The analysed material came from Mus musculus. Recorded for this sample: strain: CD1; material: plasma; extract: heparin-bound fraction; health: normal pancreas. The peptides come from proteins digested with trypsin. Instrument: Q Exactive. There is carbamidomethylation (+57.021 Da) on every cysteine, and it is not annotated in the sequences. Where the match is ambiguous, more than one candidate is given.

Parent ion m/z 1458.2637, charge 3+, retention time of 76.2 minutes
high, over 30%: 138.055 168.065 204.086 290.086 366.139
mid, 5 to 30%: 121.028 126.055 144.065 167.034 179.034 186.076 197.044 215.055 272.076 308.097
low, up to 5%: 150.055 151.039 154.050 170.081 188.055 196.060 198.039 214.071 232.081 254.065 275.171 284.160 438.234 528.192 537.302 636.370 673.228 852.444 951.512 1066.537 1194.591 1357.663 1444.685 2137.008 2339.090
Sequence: unassigned